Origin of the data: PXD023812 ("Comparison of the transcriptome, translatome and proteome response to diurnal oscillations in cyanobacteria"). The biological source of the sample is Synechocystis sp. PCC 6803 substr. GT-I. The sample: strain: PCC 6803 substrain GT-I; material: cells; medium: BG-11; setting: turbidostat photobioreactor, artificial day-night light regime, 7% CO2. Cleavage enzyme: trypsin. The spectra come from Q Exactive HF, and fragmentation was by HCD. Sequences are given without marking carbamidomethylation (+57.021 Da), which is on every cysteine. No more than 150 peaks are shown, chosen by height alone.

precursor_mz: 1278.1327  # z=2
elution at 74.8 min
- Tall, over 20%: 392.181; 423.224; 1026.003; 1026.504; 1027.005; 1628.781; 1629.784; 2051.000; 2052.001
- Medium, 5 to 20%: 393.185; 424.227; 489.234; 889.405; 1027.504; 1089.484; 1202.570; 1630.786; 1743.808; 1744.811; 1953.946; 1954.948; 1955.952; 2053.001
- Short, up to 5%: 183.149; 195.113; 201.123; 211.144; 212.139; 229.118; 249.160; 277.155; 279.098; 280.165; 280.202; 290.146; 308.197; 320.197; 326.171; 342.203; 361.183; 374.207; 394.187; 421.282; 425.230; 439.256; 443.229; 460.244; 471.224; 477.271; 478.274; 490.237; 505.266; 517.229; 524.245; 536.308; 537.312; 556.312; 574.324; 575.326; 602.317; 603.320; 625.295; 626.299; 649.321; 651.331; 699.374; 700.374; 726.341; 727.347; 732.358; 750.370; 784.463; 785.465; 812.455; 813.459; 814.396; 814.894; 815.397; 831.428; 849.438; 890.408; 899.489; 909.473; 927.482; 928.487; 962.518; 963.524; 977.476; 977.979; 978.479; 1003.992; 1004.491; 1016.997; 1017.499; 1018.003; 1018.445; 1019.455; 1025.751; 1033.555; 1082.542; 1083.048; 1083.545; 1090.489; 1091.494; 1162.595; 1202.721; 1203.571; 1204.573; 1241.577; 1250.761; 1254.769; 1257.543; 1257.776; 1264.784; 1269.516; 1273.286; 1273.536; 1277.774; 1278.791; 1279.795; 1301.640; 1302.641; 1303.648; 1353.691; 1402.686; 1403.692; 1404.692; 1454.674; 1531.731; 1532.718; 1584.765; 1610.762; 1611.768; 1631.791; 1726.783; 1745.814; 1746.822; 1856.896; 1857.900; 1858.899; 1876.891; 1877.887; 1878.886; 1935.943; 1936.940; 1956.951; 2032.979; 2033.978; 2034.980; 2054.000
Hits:
1. LYDLPPLDPETVIAEYTTYADR (very strong)
Elemental formula: C117H175N25O39 | Precursor mass error: +1.2 ppm | Bonds covered: 19 of 21 | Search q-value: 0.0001 | Organism: Synechocystis sp. | Neutral mass: 2554.251 Da | Order taken from the database: L1-Y2, D21-R22
Marked peaks: 1026.504 -> y18++ 13C, 1026.003 -> y18++, 1628.781 -> y14, 1027.005 -> y18++ 13C2, 423.224 -> int DLPP, 1629.784 -> y14 13C, 392.181 -> b3, 2051.000 -> y18, 2052.001 -> y18 13C, 1953.946 -> y17, 1630.786 -> y14 13C2, 1954.948 -> y17 13C, 2053.001 -> y18 13C2, 1743.808 -> y15, 424.227 -> int DLPP 13C, 1202.570 -> y10, 1089.484 -> y9, 1027.504 -> y18++ 13C3, 1955.952 -> y17 13C2, 1744.811 -> y15 13C, 393.185 -> b3 13C, 889.405 -> y7, 489.234 -> int YDLP, 249.160 -> a2, 308.197 -> int LPP, 277.155 -> b2, 326.171 -> int DLP, 1203.571 -> y10 13C, 1402.686 -> y12, 927.482 -> b8, 477.271 -> a4, 1090.489 -> y9 13C, 1018.445 -> y8, 1301.640 -> y11, 574.324 -> a5, 211.144 -> int LP, 726.341 -> y6, 977.476 -> y17++, 602.317 -> b5, 1017.499 -> y18-H2O++ 13C, 890.408 -> y7 13C, 1403.692 -> y12 13C, 1745.814 -> y15 13C2, 505.266 -> b4, 1016.997 -> y18-H2O++, 183.149 -> int LP-CO, 812.455 -> b7, 1302.641 -> y11 13C, 361.183 -> y3, 699.374 -> b6, 1856.896 -> y16, 1631.791 -> y14 13C3, 625.295 -> y5, 977.979 -> y17++ 13C, 649.321 -> int PPLDPE, 1019.455 -> y8 13C, 524.245 -> y4, 928.487 -> b8 13C, 1857.900 -> y16 13C, 2032.979 -> y18-H2O, 279.098 -> int YD, 1956.951 -> y17 13C3, 490.237 -> int YDLP 13C, 1083.048 -> y19++ 13C, 2033.978 -> y18-H2O 13C, 2054.000 -> y18 13C3, 1611.768 -> y14-NH3, 1531.731 -> y13, 1082.542 -> y19++, 1204.573 -> y10 13C2, 1610.762 -> y14-H2O, 899.489 -> a8, 195.113 -> int PP, 1858.899 -> y16 13C2, 978.479 -> y17++ 13C2, 290.146 -> y2, 784.463 -> a7, 1018.003 -> y18-H2O++ 13C2, 909.473 -> b8-H2O, 1091.494 -> y9 13C2, 229.118 -> int DL, 425.230 -> int DLPP 13C2, 394.187 -> b3 13C2, 603.320 -> b5 13C, 813.459 -> b7 13C, 201.123 -> int TV, 1083.545 -> y19++ 13C2, 575.326 -> a5 13C, 700.374 -> b6 13C, 478.274 -> a4 13C, 1404.692 -> y12 13C2, 1726.783 -> y15-NH3, 727.347 -> y6 13C, 1353.691 -> b12, 2034.980 -> y18-H2O 13C2, 626.299 -> y5 13C, 785.465 -> a7 13C, 1935.943 -> y17-H2O, 1936.940 -> y17-H2O 13C, 421.282 -> int LPPL, 1303.648 -> y11 13C2, 1746.822 -> y15 13C3